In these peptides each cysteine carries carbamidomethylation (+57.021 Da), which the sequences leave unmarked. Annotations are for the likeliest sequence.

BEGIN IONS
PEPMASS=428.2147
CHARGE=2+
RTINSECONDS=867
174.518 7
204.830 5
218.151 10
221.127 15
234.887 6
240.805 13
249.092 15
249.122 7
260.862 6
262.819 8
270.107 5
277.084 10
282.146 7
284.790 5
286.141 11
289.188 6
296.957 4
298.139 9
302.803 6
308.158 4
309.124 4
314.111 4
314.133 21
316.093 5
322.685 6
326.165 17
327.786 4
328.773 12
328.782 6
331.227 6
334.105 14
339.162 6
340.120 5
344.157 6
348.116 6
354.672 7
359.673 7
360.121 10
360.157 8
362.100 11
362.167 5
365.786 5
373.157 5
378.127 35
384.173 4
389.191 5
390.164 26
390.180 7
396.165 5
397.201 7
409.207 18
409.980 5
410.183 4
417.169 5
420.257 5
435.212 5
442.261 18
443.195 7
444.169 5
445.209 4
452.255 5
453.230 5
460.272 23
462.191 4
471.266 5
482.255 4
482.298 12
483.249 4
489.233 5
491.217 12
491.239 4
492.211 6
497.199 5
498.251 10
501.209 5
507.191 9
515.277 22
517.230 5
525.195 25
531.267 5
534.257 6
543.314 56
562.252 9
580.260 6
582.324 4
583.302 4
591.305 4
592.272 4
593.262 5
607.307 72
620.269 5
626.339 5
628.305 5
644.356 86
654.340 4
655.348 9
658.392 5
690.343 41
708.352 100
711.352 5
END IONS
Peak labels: 218.151 is y(2) | 331.227 is y(3) | 460.272 is y(4) | 607.307 is y(5) | 708.352 is y(6) | 249.122 is b(2) | 396.165 is b(3) | 525.195 is b(4) | 442.261 is y(4)-H2O | 543.314 is y(5)-CH4SO | 644.356 is y(6)-CH4SO | 690.343 is y(6)-H2O | 507.191 is b(4)-H2O | 620.269 is b(5)-H2O | 221.127 is a(2) | 360.121 is internal TM(ox)E-H2O | 378.127 is internal TM(ox)E | 390.164 is internal M(ox)EL
Likeliest peptide: FTM(ox)ELAK
Conf.: high, 99%
Could also be: n/a
Intensity explained: 49%
Backbone bonds with an ion: 5 of 6
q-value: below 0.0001
Measured neutral mass: 854.415 Da

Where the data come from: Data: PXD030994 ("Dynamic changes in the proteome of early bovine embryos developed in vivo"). The biological material was derived from Bos taurus. Experimental condition: strain: Holstein (donor dams); material: pooled embryos; setting: developed in vivo; time: blastocyst. The digest was prepared with trypsin. Analysis was carried out on timsTOF Pro.